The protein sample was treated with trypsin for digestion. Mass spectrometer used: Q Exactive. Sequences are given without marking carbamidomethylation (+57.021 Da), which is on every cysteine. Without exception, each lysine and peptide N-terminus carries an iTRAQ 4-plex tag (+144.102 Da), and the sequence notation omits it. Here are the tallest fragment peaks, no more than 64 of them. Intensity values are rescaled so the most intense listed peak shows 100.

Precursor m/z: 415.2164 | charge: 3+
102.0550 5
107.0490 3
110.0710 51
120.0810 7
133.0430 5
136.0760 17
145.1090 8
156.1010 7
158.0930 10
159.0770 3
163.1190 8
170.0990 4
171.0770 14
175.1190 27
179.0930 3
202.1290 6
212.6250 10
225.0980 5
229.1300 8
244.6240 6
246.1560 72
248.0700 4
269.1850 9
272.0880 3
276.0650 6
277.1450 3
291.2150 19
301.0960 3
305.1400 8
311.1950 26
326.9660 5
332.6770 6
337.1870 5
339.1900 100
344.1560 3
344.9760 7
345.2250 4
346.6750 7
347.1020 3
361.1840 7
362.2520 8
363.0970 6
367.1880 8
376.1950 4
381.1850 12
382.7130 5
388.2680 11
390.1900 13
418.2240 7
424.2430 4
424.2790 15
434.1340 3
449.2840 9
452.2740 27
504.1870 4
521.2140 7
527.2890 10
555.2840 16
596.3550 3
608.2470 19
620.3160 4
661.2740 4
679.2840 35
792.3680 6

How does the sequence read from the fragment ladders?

Given a precursor m/z of 415.2164 and a charge of 3+, the neutral mass equals 1242.627 Da.

Series: y; read from: C-terminus; start: water plus a proton (19.018):
y1 175.1190: +156.1012 = R
y2 246.1560: +71.0370 = A
y3 361.1840: +115.0280 = D
y4 521.2140: +160.0300 = C(+57.02)
y5 608.2470: +87.0330 = S
y6 679.2840: +71.0370 = A
y7 792.3680: +113.0840 = L/I
Last y ion to whole peptide (MH+): 451.27 = a gap (residues unknown)

We read the b series from the N-terminus, starting from a proton (1.007):
b1 202.1290: +201.1217 = G with the terminal +144.10
b2 339.1900: +137.0610 = H
b3 452.2740: +113.0840 = L/I

For the matched peptide, GHIIASCDAR, the calculated mass is 1242.626 Da. The masses do not tell L from I, so that choice is not read from the ladders.

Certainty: 99%
Peaks accounted for: 175.1190 = y1 | 246.1560 = y2 | 361.1840 = y3 | 521.2140 = y4 | 608.2470 = y5 | 679.2840 = y6 | 792.3680 = y7 | 202.1290 = b1 | 339.1900 = b2 | 170.0990 = b2 2+ | 452.2740 = b3 | 158.0930 = y1-NH3 | 229.1300 = y2-NH3 | 344.1560 = y3-NH3 | 504.1870 = y4-NH3 | 661.2740 = y6-H2O | 311.1950 = a2 | 424.2790 = a3 | 159.0770 = internal AS | 248.0700 = internal SC | 276.0650 = internal CD | 347.1020 = internal CDA | 363.0970 = internal SCD | 434.1340 = internal ASCD | 110.0710 = immonium H | 133.0430 = immonium C(cam) | 145.1090 = intact tag